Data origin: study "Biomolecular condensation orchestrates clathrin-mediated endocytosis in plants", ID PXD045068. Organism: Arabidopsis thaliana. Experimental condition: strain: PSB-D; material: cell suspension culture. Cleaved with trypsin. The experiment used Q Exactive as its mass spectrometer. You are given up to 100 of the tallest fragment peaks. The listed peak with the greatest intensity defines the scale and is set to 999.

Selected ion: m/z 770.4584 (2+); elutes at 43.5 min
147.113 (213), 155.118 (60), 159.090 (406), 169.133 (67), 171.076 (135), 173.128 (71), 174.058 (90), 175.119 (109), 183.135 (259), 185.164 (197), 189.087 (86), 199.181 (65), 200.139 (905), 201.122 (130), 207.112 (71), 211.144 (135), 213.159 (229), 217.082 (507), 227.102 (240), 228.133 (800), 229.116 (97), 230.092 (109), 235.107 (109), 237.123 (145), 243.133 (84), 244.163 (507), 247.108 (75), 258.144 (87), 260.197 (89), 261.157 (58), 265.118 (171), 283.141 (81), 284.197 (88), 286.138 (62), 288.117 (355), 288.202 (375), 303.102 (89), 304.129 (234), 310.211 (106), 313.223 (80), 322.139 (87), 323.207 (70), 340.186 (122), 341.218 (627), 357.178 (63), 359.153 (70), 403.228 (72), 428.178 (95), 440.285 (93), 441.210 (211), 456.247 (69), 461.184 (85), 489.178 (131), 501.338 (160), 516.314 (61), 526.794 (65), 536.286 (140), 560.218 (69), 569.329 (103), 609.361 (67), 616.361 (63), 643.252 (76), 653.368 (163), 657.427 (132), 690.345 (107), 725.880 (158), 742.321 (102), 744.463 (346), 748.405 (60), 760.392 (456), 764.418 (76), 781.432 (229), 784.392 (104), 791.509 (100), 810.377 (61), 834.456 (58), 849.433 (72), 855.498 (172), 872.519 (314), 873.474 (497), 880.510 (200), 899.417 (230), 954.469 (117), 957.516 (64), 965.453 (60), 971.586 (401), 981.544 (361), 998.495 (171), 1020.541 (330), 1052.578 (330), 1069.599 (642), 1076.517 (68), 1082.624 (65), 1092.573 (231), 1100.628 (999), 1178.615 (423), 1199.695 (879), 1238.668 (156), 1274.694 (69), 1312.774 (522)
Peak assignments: 147.113 y1; 260.197 y2; 501.338 y4; 657.427 y6; 744.463 y7; 872.519 y8; 971.586 y9; 1100.628 y10; 1199.695 y11; 1312.774 y12; 228.133 b2; 341.218 b3; 440.285 b4; 569.329 b5; 855.498 y8-NH3; 1082.624 y10-H2O; 323.207 b3-H2O; 200.139 a2; 313.223 a3; 357.178 EVQ internal; 456.247 VEVQ internal
Call: NILVEVQSGVQLLK (99%)
Modifications: none | Chemical formula: C69H122N18O21 | Mass error: -0.6 ppm | Cleavages seen: 10 of 13 | Measured neutral mass: 1538.902 Da